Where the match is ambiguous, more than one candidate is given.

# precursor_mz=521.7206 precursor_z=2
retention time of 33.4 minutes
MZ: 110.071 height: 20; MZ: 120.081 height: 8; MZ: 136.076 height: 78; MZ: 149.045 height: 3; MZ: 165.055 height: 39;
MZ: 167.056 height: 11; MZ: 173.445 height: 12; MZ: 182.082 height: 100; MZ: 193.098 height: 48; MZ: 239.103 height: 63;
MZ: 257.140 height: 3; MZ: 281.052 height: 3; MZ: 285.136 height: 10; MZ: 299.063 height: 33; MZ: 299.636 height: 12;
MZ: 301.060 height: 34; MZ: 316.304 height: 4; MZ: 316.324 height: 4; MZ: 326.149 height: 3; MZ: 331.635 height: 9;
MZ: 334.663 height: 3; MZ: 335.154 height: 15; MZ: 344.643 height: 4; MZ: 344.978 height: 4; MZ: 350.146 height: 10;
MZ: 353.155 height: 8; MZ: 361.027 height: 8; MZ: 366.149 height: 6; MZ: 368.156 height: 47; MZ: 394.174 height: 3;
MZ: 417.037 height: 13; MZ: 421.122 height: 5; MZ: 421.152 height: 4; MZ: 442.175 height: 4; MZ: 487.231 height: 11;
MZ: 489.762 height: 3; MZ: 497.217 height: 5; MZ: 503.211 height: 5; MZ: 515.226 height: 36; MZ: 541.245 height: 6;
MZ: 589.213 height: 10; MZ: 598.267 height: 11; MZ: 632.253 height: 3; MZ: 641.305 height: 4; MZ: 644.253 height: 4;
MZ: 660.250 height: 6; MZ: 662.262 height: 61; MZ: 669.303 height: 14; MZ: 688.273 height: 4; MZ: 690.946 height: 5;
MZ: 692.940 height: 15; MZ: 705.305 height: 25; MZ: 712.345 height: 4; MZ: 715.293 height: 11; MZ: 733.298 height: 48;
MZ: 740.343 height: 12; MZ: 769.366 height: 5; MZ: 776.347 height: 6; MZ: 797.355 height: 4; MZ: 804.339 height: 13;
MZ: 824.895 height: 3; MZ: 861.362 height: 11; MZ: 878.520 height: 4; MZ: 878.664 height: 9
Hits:
  TEHFM(ox)AAGY | 99%
Formula: C46H63N11O15S
Mass error: +3.9 ppm
Cleavages seen: 6 of 8
Protein: Ephrin type-A receptor 2 (EPHA2, P29317)
Order not shown by the fragments: T1-H3
Peak identities: 182.082 y1 +Y; 239.103 y2 +G; 368.156 b3 +TEH; 515.226 b4 +F; 662.262 b5 +M(ox); 331.635 b5²⁺; 733.298 b6 +A; 804.339 b7 +A; 861.362 b8 +G; 350.146 b3-H2O; 497.217 b4-H2O; 598.267 b5-CH4SO; 644.253 b5-H2O; 669.303 b6-CH4SO; 715.293 b6-H2O; 740.343 b7-CH4SO; 797.355 b8-CH4SO; 487.231 a4; 705.305 a6; 776.347 a7; 257.140 HF-CO internal; 285.136 HF internal; 366.149 FM(ox)A internal; 503.211 HFM(ox)A internal; 110.071 imm(H); 120.081 imm(F); 136.076 imm(Y)

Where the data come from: Taxonomy: Homo sapiens. The samples were not digested with a protease. Run on Orbitrap Fusion.